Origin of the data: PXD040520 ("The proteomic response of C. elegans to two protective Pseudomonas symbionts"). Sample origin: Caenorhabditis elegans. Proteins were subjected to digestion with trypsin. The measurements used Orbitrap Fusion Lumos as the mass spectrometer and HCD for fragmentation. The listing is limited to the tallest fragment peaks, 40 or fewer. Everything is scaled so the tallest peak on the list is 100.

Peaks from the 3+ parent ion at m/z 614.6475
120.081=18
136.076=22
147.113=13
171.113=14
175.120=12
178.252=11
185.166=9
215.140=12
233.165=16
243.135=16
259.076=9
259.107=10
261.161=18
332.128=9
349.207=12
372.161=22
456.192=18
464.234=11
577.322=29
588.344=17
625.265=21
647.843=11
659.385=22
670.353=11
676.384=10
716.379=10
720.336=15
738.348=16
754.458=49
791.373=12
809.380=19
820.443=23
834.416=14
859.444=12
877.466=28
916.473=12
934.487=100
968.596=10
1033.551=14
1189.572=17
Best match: QFDSFIAVGGGSVIDTTK
Match confidence: very high
Monoisotopic mass: 1840.9207 Da; Error: -0.0 ppm; Intensity explained: 58%; Protein match: Hydroxyacid-oxoacid transhydrogenase, mitochondrial (hphd-1, Q9U2M4); Protein positions: 127-144; Observed mass: 1840.921 Da; Residues whose order the peaks leave open: Q1-F5, G11-S12
Peak labels: y(10)+ 934.487 | y(5)+ 577.322 | y(9)+ 877.466 | y(8)+ 820.443 | b(5)+ 625.265 | b(7)+ 809.380 | imm. F 120.081 | FI internal 261.161 | b(6)+ 738.348 | FI-CO internal 233.165 | b(6)-H2O+ 720.336 | y(11)+ 1033.551 | AV internal 171.113 | y(1)+ 147.113 | b(7)-H2O+ 791.373 | y(3)+ 349.207 | y(9)-H2O+ 859.444 | y(10)-H2O+ 916.473 | y(4)+ 464.234 | y(6)+ 676.384 | b(2)-NH3+ 259.107